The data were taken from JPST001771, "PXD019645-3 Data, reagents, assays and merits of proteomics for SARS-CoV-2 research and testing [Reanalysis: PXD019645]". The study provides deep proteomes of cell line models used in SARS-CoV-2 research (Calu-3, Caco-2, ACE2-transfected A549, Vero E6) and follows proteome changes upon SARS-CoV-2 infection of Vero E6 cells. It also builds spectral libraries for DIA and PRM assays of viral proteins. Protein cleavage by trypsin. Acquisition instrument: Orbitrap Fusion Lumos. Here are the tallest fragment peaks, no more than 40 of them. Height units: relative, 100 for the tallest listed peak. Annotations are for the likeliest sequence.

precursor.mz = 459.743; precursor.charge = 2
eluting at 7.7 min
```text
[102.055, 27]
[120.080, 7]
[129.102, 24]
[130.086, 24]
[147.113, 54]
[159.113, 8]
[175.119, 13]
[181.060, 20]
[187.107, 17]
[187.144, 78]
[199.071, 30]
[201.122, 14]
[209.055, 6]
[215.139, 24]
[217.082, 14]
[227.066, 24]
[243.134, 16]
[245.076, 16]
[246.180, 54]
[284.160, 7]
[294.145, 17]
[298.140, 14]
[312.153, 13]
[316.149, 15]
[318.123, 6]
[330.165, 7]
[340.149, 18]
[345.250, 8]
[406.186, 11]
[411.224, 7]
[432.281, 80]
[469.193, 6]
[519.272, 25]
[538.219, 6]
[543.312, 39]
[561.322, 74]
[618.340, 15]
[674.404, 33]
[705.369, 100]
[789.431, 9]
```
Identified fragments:
y1 +K: 147.113
y2 +V: 246.180
y3 +V: 345.250
y4 +S: 432.281
y5 +E: 561.322
y6 +L: 674.404
y7 +D: 789.431
b2 +ED: 245.076
y1-H2O: 129.102
y1-NH3: 130.086
y5-H2O: 543.312
b2-H2O: 227.066
b3-H2O: 340.149
b4-H2O: 469.193
a1: 102.055
a2: 217.082
a3: 330.165
int SV-CO: 159.113
int SV: 187.107
int LE-CO: 215.139
int LE: 243.134
int ESV-H2O: 298.140
int ESV: 316.149
Suggested sequence: EDLESVVK, probability 99%
Elemental formula: C39H67N9O16; Monoisotopic mass: 917.4706 Da; Matched intensity: 62%; Bond coverage: 7 of 7; Measured neutral mass: 917.471 Da